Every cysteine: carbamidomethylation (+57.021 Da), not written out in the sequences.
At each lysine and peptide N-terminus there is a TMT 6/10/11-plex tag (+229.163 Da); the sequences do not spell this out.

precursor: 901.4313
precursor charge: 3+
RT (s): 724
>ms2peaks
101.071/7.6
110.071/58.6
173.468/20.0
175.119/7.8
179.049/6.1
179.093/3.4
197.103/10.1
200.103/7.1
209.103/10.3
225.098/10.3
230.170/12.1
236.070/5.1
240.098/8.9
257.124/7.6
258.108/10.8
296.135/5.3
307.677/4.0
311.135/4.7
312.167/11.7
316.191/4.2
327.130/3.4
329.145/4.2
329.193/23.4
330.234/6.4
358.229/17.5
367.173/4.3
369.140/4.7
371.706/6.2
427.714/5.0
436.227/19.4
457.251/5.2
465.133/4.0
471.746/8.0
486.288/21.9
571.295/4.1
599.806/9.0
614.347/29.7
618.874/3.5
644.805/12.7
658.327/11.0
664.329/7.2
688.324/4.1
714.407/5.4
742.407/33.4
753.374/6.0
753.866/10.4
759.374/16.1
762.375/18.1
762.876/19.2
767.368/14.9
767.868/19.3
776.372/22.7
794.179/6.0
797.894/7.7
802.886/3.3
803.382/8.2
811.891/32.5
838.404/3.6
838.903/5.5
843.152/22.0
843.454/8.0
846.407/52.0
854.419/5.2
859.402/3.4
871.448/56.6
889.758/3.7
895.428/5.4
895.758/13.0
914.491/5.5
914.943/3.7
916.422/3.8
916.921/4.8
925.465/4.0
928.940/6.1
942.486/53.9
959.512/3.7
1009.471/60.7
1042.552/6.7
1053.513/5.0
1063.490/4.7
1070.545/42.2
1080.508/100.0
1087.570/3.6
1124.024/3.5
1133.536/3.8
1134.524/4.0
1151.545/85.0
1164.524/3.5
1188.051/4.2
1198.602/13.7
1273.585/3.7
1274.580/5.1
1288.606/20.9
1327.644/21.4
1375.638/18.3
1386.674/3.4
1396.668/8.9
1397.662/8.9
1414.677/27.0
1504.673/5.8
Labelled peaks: y1 = 175.119 | y3 = 329.193 | y4 = 457.251 | y5 = 571.295 | y6 = 658.327 | y7 = 759.374 | y8 = 846.407 | y9 = 1009.471 | y10 = 1080.508 | y11 = 1151.545 | y12 = 1288.606 | y12 2+ = 644.805 | y13 = 1375.638 | y13 2+ = 688.324 | y14 = 1504.673 | y17 2+ = 916.422 | b1 = 358.229 | b2 = 486.288 | b3 = 614.347 | b4 = 742.407 | b5 = 871.448 | b6 = 942.486 | b7 = 1070.545 | b8 = 1198.602 | b9 = 1327.644 | b10 = 1414.677 | b11 2+ = 776.372 | b12 2+ = 811.891 | b14 2+ = 928.940 | y3-NH3 = 312.167 | y10-NH3 = 1063.490 | y11-H2O = 1133.536 | y11-NH3 = 1134.524 | y21-NH3 2+ = 1164.524 | b5-NH3 = 854.419 | b6-NH3 = 925.465 | b7-NH3 = 1053.513 | b10-H2O = 1396.668 | b10-NH3 = 1397.662 | b11-H2O 2+ = 767.368 | b12-H2O 2+ = 802.886 | b12-NH3 2+ = 803.382 | b13-H2O 2+ = 838.404 | b13-NH3 2+ = 838.903 | a1 = 330.234 | a4 = 714.407 | a5 = 843.454 | a6 = 914.491 | a7 = 1042.552 | a10 = 1386.674 | prec-H2O 3+ = 895.428 | prec-NH3 3+ = 895.758 | internal SH-CO = 197.103 | internal AQ = 200.103 | internal HA = 209.103 | internal SH = 225.098 | internal QE-H2O = 240.098 | internal QQ = 257.124 | internal QE = 258.108 | internal SHA = 296.135 | internal QEA-H2O = 311.135 | internal QEA = 329.145 | internal SHAA = 367.173 | imm. Q = 101.071 | imm. H = 110.071 | cleaved tag = 230.170 | b11-H2O 2+ iso1 = 767.868 | y17 2+ iso1 = 916.921
Possible sequences:
* QQQQEAQQESHAAYSTSNQPGR, near certain
Modifications: only the fixed ones
Elemental formula: C107[13C]4H173N36[15N]O42
Error: +2.9 ppm
Share of listed intensity explained: 83%
Cleavages seen: 20 of 21
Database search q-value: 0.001
Source protein: PSP1 C-terminal domain-containing protein (CTHT_0002170, G0RZ95)
Order taken from the database: P20-G21

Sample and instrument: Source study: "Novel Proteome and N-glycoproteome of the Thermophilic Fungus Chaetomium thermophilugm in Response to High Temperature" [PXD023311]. Sample organism: Thermochaetoides thermophila. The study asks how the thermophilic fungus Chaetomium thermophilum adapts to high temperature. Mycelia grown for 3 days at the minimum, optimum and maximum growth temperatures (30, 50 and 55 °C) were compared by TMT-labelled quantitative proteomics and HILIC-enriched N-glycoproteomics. Cleaved with trypsin. Mass spectrometer Q Exactive Plus, fragmentation HCD.